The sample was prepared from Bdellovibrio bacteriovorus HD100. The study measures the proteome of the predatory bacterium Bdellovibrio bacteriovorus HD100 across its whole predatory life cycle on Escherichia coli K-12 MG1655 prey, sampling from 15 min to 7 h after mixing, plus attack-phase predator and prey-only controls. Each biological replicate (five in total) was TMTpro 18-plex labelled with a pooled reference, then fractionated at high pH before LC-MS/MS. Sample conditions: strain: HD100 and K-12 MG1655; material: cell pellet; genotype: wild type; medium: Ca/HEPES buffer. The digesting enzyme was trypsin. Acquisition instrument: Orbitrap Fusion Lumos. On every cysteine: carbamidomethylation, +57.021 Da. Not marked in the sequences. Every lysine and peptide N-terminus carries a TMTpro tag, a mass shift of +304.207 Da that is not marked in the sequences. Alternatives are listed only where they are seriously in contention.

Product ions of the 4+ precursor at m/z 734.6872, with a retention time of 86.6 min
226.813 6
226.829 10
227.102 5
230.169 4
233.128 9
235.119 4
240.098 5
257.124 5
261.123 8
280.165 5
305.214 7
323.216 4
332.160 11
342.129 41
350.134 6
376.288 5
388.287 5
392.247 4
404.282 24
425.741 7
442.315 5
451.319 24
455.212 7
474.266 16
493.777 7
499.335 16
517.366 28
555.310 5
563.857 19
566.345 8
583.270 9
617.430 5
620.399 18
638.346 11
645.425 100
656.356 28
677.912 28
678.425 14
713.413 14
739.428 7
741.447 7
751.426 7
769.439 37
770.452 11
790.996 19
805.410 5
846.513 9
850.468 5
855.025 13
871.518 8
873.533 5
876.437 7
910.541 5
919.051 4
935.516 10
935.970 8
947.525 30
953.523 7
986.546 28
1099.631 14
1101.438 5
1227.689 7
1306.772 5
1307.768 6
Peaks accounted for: 451.319 is y1 +K | 442.315 is y2++ +K | 499.335 is y3++ +N | 563.857 is y4++ +E | 620.399 is y5++ +L | 677.912 is y6++ +D | 790.996 is y8++ +IL | 855.025 is y9++ +Q | 919.051 is y10++ +Q | 404.282 is b1 +V | 517.366 is b2 +I | 645.425 is b3 +Q | 871.518 is b5 +PE | 986.546 is b6 +D | 1099.631 is b7 +L | 1227.689 is b8 +Q | 846.513 is y9-NH3++ | 910.541 is y10-NH3++ | 376.288 is a1 | 617.430 is a3 | 227.102 is int. PE | 257.124 is int. QQ | 342.129 is int. PED | 455.212 is int. PEDL | 583.270 is int. PEDLQ | 305.214 is cleaved tag
Likeliest peptide: VIQPEDLQQILDLENKK
Chance of being right: 0.99
Competing matches: none
Elemental formula: C113[13C]21H226N26[15N]6O39
Precursor error: -0.5 ppm
Cleavages seen: 14 of 16
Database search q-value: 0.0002
Precursor neutral mass: 2934.720 Da
Likely interfering peptide: SYTLPSLPYAYDALEPHFDK, charge 4, m/z 734.64; its peaks: 555.310 is b2 | 566.345 is y2 | 656.356 is b3 | 713.413 is y3 | 769.439 is b4 | 850.468 is y4 | 947.525 is y5 | 953.523 is b6